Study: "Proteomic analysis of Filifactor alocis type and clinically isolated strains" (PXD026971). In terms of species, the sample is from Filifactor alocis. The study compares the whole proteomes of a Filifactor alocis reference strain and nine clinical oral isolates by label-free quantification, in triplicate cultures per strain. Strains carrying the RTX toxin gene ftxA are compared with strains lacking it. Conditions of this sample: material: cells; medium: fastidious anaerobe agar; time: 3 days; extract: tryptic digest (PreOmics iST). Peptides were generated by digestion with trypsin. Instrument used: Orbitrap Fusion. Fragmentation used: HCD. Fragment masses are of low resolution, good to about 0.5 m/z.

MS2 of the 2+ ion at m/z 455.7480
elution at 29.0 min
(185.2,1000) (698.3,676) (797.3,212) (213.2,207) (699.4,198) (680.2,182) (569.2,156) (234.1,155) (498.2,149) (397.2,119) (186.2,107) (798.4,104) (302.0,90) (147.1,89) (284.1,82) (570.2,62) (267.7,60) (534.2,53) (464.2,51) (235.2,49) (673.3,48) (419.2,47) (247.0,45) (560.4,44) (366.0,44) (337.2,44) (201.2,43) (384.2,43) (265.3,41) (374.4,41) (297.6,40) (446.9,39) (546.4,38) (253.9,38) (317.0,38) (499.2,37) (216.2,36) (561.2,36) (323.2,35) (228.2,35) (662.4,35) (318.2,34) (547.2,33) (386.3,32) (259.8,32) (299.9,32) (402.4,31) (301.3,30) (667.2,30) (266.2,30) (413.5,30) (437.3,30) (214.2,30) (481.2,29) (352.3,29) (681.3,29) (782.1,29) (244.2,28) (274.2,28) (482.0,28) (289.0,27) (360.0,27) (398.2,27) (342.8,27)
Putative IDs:
- LVEATYSK (near certain, 99%)
Elemental formula: C41H67N9O14 | Monoisotopic mass: 909.4807 Da | Error: +0.8 ppm | Matched intensity: 64% | Organism: Filifactor alocis
Ions assigned:
(185.2,1000) [a2] (698.3,676) [y6] (797.3,212) [y7] (213.2,207) [b2] (699.4,198) [y6 iso1] (680.2,182) [y6-H2O] (569.2,156) [y5] (234.1,155) [y2] (498.2,149) [y4] (397.2,119) [y3] (186.2,107) [n/a] (798.4,104) [y7 iso1] (302.0,90) [n/a] (147.1,89) [y1] (284.1,82) [n/a] (570.2,62) [y5 iso1] (267.7,60) [n/a] (534.2,53) [n/a] (464.2,51) [n/a] (235.2,49) [n/a] (673.3,48) [n/a] (419.2,47) [n/a] (247.0,45) [n/a] (560.4,44) [n/a] (366.0,44) [n/a] (337.2,44) [n/a] (201.2,43) [n/a] (384.2,43) [n/a] (265.3,41) [n/a] (374.4,41) [n/a] (297.6,40) [n/a] (446.9,39) [n/a] (546.4,38) [n/a] (253.9,38) [n/a] (317.0,38) [n/a] (499.2,37) [y4 iso1] (216.2,36) [n/a] (561.2,36) [n/a] (323.2,35) [n/a] (228.2,35) [n/a] (662.4,35) [n/a] (318.2,34) [n/a] (547.2,33) [n/a] (386.3,32) [n/a] (259.8,32) [n/a] (299.9,32) [n/a] (402.4,31) [n/a] (301.3,30) [n/a] (667.2,30) [n/a] (266.2,30) [n/a] (413.5,30) [n/a] (437.3,30) [n/a] (214.2,30) [n/a] (481.2,29) [y4-NH3] (352.3,29) [n/a] (681.3,29) [n/a] (782.1,29) [n/a] (244.2,28) [n/a] (274.2,28) [n/a] (482.0,28) [n/a] (289.0,27) [n/a] (360.0,27) [n/a] (398.2,27) [y3 iso1] (342.8,27) [n/a]